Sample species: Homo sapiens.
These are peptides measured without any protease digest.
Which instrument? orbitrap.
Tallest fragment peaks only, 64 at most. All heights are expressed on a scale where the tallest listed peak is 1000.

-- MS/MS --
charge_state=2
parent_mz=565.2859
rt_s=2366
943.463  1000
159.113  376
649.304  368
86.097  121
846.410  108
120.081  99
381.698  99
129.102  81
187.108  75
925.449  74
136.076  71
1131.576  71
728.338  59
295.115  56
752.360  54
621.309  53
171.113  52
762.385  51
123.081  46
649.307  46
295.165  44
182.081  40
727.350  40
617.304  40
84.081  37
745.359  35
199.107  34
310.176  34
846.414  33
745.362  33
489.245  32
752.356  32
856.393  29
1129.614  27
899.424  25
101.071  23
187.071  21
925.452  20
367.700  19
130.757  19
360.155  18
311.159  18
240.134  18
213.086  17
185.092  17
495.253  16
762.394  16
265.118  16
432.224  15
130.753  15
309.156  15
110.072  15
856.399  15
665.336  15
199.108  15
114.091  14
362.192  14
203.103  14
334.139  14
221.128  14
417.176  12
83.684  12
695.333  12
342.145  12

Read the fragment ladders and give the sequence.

Precursor (2+) at m/z 565.2859: neutral mass 1128.557 Da.

y ladder as read from the C-terminus, with water plus a proton (19.018) as the base:
y1 182.081: +163.063 = Y
y2 295.165: +113.084 = L/I
y3 432.224: +137.059 = H
y4 489.245: +57.021 = G
y5 617.304: +128.059 = Q
y6 745.362: +128.058 = Q
y7 846.410: +101.048 = T
y8 943.463: +97.053 = P
Taking the last y ion from MH+ leaves 186.10 = possibly S + V

Result: <186.10>PTQQGHLY, incomplete where a mass is shown. L = Leu or Ile.

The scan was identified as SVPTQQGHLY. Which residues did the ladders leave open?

186.10 = SV (calculated 186.100)
Total: 1128.556 Da calculated, 1128.557 Da from the precursor.

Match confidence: 0.99
Peak labels: 86.10 is imm L/I | 101.07 is imm Q | 110.07 is imm H | 136.08 is imm Y | 159.11 is a2 | 171.11 is internal PT-CO | 182.08 is y1 | 187.11 is b2 | 199.11 is internal PT | 295.17 is y2 | 309.16 is y5++ | 432.22 is y3 | 489.25 is y4 | 495.25 is b5-H2O | 617.30 is y5 | 649.30 is internal PTQQGH | 728.34 is y6-NH3 | 745.36 is y6 | 846.41 is y7 | 925.45 is y8-H2O | 943.46 is y8